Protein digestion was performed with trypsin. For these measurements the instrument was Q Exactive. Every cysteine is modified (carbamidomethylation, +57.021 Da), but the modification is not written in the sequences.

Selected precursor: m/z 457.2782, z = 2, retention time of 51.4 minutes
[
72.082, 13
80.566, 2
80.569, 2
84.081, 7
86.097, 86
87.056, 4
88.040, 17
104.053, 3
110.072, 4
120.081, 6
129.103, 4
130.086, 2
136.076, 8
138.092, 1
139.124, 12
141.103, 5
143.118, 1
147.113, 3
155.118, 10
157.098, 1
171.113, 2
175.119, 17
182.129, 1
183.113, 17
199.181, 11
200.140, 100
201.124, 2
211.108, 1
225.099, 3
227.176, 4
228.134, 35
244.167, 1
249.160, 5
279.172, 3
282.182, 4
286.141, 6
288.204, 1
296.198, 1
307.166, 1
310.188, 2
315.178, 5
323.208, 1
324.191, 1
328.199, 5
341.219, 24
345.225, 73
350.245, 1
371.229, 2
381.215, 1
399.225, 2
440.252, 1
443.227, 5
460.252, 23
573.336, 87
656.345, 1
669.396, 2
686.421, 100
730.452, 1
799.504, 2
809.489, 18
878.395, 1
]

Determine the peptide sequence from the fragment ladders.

A neutral mass of 912.542 Da follows from the precursor at m/z 457.2782 with charge 2+.

From a start of water plus a proton (19.018), the y ions read from the C-terminal end:
y1 175.119: +156.101 = R
y2 288.204: +113.085 = L/I
y3 345.225: +57.021 = G
y4 460.252: +115.027 = D
y5 573.336: +113.084 = L/I
y6 686.421: +113.085 = L/I
y7 799.504: +113.083 = L/I
Difference between MH+ and the last y ion: 114.05 = N

b ladder, starting at 1.007 for a proton, read from the N-terminus:
b2 228.134: +227.127 = a gap (could be A + R, or L/I + N, or Q + V, in either order)
b3 341.219: +113.085 = L/I

NLIIDGLR, calculated mass 912.539 Da, is the peptide that was matched. The steps do not tell L from I, so the letters chosen there are not shown by the ladders.

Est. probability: 99%
Fragment ions: y1 175.119, y2 288.204, y3 345.225, y4 460.252, y5 573.336, y6 686.421, y7 799.504, b2 228.134, b3 341.219, y3-NH3 328.199, y4-NH3 443.227, y6-NH3 669.396, b2-NH3 211.108, b3-H2O 323.208, b3-NH3 324.191, a1 87.056, a2 200.140, GL-CO internal 143.118, GL internal 171.113, LI-CO internal 199.181, LI internal 227.176, IDG internal 286.141, IIDG internal 399.225, L/I immonium 86.097, D immonium 88.040